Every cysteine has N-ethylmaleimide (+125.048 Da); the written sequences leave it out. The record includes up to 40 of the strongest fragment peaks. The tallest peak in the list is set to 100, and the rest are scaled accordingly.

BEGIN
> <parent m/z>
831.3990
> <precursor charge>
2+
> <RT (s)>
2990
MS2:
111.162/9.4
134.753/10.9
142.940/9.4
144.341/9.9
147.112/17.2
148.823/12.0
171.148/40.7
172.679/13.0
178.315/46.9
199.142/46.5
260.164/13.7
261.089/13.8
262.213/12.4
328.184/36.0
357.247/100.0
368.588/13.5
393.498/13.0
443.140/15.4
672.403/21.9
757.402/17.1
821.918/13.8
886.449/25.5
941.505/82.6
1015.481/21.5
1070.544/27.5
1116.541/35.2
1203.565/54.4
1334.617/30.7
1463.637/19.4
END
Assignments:
- 147.112: y1
- 357.247: y3
- 757.402: y7
- 886.449: y8
- 1015.481: y9
- 1116.541: y10
- 1203.565: y11
- 1334.617: y12
- 1463.637: y13
- 199.142: b2
- 328.184: b3
- 171.148: a2
- 261.089: internal EM
Likeliest peptide: VVEMSTEEGDEVPLK
ID confidence: 99%
Modifications: none
Calculated monoisotopic mass: 1660.7866 Da
Mass error: -1.9 ppm
Bond coverage: 9 of 14
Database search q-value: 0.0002
Source protein: ER membrane protein complex subunit 2 (FGENESH: predicted gene_12.76, A0A0K3CNK8)
Location: 243-257
Taxon: Rhodotorula toruloides
Neutral mass: 1660.783 Da
Order not shown by the fragments: G9-V12, P13-L14

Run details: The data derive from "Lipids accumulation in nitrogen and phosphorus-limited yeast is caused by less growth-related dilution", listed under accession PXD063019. The study covers Yarrowia lipolytica and Rhodotorula toruloides. Sample details: strain: IFO0880; material: cells; method: label-free data-dependent acquisition, Orbitrap Fusion Lumos. Enzyme: trypsin. Peptides were fragmented with HCD.